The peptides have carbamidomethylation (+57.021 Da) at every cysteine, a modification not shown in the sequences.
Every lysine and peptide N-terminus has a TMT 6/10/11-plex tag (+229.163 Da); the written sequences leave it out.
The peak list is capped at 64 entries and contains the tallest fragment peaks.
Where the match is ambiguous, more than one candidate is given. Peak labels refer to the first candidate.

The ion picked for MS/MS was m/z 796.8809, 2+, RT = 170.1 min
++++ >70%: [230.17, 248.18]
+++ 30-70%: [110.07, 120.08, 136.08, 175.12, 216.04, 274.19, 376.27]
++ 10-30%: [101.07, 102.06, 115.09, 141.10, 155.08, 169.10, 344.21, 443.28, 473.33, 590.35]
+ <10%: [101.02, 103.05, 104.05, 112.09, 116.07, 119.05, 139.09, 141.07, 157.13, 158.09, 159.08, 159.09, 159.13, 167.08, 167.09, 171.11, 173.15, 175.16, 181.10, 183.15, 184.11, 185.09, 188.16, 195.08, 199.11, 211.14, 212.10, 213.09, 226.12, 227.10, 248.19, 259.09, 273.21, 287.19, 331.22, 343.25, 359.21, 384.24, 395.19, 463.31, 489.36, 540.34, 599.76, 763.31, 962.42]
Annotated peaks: [(102.06, "imm E"), (112.09, "imm R-NH3"), (120.08, "imm F"), (136.08, "imm Y"), (158.09, "y(1)-NH3"), (175.12, "y(1)"), (216.04, "imm Y(ph)"), (230.17, "cleaved tag"), (274.19, "y(2)"), (344.21, "b(1)"), (443.28, "b(2)"), (590.35, "b(3)"), (962.42, "b(5)")]
Candidates, best first:
* NVFY[+79.9663]ELEDVR: confident
Modifications: phosphorylation on Y4
Explained intensity: 50%
Bond coverage: 6 of 9
From protein: SRC kinase signaling inhibitor 1 (Srcin1, Q9QWI6)
Measured neutral mass: 1591.747 Da

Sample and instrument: The material is from Mus musculus. Sample conditions: method: TMT labelled, phosphopeptide enrichment, LC-MS/MS; extract: phosphotyrosine enrichment. The proteins had been digested by trypsin. Method used for fragmentation: HCD.